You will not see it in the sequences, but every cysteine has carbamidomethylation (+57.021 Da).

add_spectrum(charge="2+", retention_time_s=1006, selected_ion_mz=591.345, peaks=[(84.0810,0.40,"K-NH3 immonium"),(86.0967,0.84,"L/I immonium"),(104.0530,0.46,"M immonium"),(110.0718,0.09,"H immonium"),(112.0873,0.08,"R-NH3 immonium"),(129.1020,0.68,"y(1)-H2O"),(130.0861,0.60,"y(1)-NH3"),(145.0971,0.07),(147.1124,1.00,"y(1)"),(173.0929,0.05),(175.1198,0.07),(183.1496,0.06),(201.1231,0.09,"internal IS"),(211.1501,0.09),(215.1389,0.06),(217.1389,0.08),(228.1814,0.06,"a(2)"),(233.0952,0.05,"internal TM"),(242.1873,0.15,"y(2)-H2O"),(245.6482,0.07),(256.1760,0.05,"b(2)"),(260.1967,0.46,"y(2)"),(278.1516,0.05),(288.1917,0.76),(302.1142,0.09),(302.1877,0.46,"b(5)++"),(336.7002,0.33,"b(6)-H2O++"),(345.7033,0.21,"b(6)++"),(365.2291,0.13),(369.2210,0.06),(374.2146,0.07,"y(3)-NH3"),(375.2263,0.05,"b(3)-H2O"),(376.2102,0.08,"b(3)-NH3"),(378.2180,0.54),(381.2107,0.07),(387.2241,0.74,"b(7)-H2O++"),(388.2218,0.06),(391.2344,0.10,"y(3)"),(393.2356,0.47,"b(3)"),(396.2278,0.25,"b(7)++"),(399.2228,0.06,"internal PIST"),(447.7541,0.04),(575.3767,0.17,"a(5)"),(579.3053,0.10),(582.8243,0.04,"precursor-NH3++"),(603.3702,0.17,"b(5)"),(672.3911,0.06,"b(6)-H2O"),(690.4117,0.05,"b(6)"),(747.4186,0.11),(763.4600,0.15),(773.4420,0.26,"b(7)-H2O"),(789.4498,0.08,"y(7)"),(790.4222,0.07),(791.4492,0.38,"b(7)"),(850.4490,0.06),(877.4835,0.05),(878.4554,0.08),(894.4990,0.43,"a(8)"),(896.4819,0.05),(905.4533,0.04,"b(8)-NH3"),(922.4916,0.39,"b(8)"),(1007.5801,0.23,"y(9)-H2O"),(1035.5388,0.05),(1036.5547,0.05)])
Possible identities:
  RVHPISTMIK, firm, 99%
Modified residues: none
Calculated mass: 1180.6750 Da
Intensity explained: 76%
Backbone bonds with an ion: 7 of 9
Protein match: L-lactate dehydrogenase A chain (Ldha, P06151)
Position in protein: 269-278
Organism: Mus musculus
Order not shown by the fragments: R1-V2, P4-I5

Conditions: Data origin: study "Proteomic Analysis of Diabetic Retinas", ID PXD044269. Origin (species): Mus musculus. Protease: trypsin. These are HCD spectra acquired on LTQ Orbitrap Velos.